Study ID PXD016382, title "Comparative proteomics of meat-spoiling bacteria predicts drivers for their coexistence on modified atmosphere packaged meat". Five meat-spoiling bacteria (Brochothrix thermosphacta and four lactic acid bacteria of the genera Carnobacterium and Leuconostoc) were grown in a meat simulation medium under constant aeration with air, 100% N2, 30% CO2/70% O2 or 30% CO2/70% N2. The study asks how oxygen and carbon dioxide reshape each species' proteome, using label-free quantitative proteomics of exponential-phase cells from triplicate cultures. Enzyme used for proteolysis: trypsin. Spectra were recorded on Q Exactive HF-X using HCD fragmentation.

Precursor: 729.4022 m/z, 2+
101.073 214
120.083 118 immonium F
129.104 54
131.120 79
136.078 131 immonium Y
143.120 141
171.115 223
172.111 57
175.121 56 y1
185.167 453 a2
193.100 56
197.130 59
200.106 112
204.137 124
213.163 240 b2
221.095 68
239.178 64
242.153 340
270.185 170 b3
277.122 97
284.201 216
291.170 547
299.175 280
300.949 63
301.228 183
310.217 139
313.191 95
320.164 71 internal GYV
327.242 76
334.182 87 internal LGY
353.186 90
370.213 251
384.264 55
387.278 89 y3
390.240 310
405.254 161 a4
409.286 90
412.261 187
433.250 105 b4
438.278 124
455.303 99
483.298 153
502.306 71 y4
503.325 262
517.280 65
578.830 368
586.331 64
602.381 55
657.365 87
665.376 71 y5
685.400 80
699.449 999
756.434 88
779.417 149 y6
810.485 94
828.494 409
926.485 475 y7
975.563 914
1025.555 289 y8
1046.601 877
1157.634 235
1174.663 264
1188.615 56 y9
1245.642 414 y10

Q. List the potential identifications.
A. VLGYVFNYDLVR (prob. 99%)
Probable second peptide in the scan: LGIQAFEPVLVSGK (2+), giving b2 171.115, y2 204.137, b3 284.201, y3 291.170, y4 390.240, b4 412.261, b5 483.298, y5 503.325, y7 699.449, y8 828.494, y9 975.563, y10 1046.601, y11 1174.663